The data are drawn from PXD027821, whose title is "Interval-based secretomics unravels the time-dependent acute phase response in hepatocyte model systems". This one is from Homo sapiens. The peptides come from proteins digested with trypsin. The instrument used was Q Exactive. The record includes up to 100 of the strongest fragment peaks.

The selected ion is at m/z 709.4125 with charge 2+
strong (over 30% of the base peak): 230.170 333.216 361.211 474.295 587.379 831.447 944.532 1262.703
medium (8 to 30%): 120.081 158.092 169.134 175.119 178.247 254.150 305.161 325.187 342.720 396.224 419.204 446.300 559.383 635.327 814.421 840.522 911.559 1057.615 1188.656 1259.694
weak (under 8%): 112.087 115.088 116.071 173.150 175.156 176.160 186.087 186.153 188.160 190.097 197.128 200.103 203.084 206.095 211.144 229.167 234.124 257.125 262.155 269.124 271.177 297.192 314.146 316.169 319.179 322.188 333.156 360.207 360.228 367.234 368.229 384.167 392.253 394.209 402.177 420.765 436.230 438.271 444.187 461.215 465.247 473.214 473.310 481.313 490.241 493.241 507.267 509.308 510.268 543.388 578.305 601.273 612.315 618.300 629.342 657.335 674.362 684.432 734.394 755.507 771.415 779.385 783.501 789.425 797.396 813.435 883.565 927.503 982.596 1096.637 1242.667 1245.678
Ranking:
#1 [+229.1629]-MILPVGAANFR, probability 99%
Modified residues: a TMT 6/10/11-plex tag on the N-terminus
Theoretical neutral mass: 1416.8114 Da
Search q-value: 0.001
Precursor neutral mass: 1416.810 Da
Cleavage: one end was not made by the enzyme
Marked peaks: 112.087 (immonium R-NH3); 120.081 (immonium F); 158.092 (y1-NH3); 169.134 (internal PV-CO); 175.119 (y1); 186.087 (internal AN); 197.128 (internal PV); 200.103 (internal GAA); 211.144 (internal LP); 230.170 (whole tag); 254.150 (internal PVG); 257.125 (internal AAN); 305.161 (y2-NH3); 314.146 (internal GAAN); 322.188 (y2); 325.187 (internal PVGA); 333.156 (internal ANF); 333.216 (a1); 361.211 (b1); 367.234 (internal LPVG); 396.224 (internal PVGAA); 419.204 (y3-NH3); 436.230 (y3); 446.300 (a2); 474.295 (b2); 490.241 (y4-NH3); 507.267 (y4); 510.268 (internal PVGAAN); 559.383 (a3); 578.305 (y5); 587.379 (b3); 618.300 (y6-NH3); 635.327 (y6); 684.432 (b4); 734.394 (y7); 755.507 (a5); 783.501 (b5); 814.421 (y8-NH3); 831.447 (y8); 840.522 (b6); 883.565 (a7); 911.559 (b7); 927.503 (y9-NH3); 944.532 (y9); 982.596 (b8); 1057.615 (y10); 1096.637 (b9)